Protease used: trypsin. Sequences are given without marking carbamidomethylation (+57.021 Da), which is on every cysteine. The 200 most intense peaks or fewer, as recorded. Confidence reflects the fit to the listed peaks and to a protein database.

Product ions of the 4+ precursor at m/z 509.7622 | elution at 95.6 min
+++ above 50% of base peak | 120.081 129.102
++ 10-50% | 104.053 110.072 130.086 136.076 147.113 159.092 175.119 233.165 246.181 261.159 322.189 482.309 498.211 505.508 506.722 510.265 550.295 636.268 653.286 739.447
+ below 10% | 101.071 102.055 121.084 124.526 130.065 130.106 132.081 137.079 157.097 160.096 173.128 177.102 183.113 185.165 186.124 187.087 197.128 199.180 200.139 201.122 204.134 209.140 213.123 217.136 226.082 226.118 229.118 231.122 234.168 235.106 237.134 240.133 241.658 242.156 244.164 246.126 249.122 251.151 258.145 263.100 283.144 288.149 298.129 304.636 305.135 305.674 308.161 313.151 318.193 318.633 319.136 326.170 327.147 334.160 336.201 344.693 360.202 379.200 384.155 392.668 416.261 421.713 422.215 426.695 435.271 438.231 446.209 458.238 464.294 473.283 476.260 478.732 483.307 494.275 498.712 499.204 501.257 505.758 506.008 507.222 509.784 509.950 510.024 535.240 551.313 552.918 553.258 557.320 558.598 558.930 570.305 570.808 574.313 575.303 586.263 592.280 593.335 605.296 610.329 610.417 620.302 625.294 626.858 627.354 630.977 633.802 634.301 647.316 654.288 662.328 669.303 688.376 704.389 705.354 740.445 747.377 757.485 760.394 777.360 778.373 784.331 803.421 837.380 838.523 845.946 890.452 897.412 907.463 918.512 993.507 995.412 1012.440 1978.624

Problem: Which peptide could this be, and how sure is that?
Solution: KEEEHMIDWVEKHVVK
Probability correct: 0.99

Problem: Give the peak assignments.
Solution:
ion	m/z
immonium E	102.055
immonium M	104.053
immonium H	110.072
y1-H2O	129.102
y1-NH3	130.086
y1-H2O iso1	130.106
y1	147.113
immonium W	159.092
immonium W iso1	160.096
y3++	173.128
b2-H2O	240.133
y4++	241.658
y2	246.181
b2	258.145
b5-NH3++	318.633
b5-NH3++ iso1	319.136
b5++	327.147
internal HVV	336.201
b6-NH3++	384.155
b6++	392.668
y4-H2O	464.294
y4	482.309
y4 iso1	483.307
internal VEKH	494.275
b4-NH3	499.204
precursor-NH3++++	505.508
precursor-NH3++++ iso1	505.758
precursor-NH3++++ iso2	506.008
b8++	506.722
b8++ iso1	507.222
a5	625.294
y10++	626.858
y10++ iso1	627.354
b5-NH3	636.268
b5	653.286
b5 iso1	654.288
y6	739.447
y6 iso1	740.445
b6	784.331
b13-H2O++	837.380
y7	838.523
b7	897.412
b8-NH3	995.412
b8	1012.440

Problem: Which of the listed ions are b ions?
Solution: b2, b5, b6, b7 and b8.

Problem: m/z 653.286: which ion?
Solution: You are looking at b5 at m/z 653.286, which corresponds to the first 5 residues (KEEEH), charge 1+.

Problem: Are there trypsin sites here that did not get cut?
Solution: 2, after K1 and K12.